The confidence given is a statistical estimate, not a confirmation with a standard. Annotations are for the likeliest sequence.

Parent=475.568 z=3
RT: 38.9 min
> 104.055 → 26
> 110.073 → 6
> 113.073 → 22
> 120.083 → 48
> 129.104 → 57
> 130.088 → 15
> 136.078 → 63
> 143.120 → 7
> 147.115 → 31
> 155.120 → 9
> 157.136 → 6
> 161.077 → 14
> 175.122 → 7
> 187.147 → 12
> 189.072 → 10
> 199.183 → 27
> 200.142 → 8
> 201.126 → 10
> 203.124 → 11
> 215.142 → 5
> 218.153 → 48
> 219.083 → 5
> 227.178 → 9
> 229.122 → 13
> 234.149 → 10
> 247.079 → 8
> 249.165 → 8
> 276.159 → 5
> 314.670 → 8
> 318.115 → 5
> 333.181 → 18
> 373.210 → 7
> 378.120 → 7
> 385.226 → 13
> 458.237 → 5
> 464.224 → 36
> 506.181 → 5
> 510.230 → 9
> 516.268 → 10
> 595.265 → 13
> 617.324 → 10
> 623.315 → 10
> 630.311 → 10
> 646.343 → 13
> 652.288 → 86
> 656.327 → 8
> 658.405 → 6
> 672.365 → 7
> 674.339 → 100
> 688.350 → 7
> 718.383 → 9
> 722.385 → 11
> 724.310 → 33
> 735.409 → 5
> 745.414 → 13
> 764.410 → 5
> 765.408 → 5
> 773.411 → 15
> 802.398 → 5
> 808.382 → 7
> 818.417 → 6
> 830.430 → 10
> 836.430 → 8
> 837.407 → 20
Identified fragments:
147.115  y1
218.153  y2
333.181  y3
464.224  y4
595.265  y5
652.288  y6
808.382  y8
385.226  b3
516.268  b4
674.339  b6
773.411  b7
830.430  b8
129.104  y1-H2O
130.088  y1-NH3
200.142  y2-H2O
201.126  y2-NH3
656.327  b6-H2O
646.343  a6
745.414  a7
161.077  int(GM-CO)
189.072  int(GM)
219.083  int(DM-CO)
247.079  int(DM)
318.115  int(MDA)
378.120  int(MMD)
104.055  Imm-M
Assignment: LRDMTGVGMMDAK, firm
PTMs: none; Theoretical neutral mass: 1423.6622 Da; Explained intensity: 56%; Bond coverage: 10 of 12; Observed mass: 1423.682 Da

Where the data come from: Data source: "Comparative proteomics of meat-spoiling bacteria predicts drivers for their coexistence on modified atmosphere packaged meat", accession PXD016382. Sample details: material: bacterial cells; medium: meat simulation medium; time: exponential growth phase. Proteins were cut into peptides with trypsin. The peptide ions were fragmented by HCD; the mass spectrometer was Q Exactive HF-X.